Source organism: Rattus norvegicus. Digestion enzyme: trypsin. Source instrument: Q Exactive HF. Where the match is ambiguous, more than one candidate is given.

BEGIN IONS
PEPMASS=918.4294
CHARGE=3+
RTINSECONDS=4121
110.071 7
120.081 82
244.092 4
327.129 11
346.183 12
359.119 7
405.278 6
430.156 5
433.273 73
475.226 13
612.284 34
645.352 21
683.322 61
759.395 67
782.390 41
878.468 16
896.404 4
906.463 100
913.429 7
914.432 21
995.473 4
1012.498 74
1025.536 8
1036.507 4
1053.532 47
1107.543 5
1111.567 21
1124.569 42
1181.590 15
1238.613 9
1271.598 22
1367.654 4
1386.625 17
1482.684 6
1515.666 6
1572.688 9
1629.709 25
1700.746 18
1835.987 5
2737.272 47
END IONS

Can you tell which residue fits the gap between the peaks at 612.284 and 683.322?
The residue matching the gap of 71.038 is alanine (A), residue mass 71.037.

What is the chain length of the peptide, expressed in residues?
Peptide length = 22 residues.

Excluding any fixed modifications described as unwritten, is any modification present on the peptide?
Yes, this peptide carries a TMTpro tag on the N-terminus and carbamidomethylation on C12.

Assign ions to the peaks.
y3 346.183; y4 475.226; y5 612.284; y6 683.322; y7 782.390; y8 913.429; y9 1012.498; y10 1111.567; y11 1271.598; y12 1386.625; y13 1515.666; y14 1572.688; y15 1629.709; y16 1700.746; b1 433.273; b3 645.352; b4 759.395; b5 906.463; b6 1053.532; b7 1124.569; b8 1181.590; b9 1238.613; b10 1367.654; b11 1482.684; y8-NH3 896.404; y9-NH3 995.473; b6-NH3 1036.507; b7-NH3 1107.543; a1 405.278; a5 878.468; a6 1025.536; int(EN) 244.092; int(PDN) 327.129; int(GGED) 359.119; immonium H 110.071; immonium F 120.081

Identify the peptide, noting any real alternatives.
[TMTpro]-QPDNFFAGGEDC[Carbamidomethyl]VVMVAHENGR, probability 99%

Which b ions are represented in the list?
b1, b3, b4, b5, b6, b7, b8, b9, b10 and b11.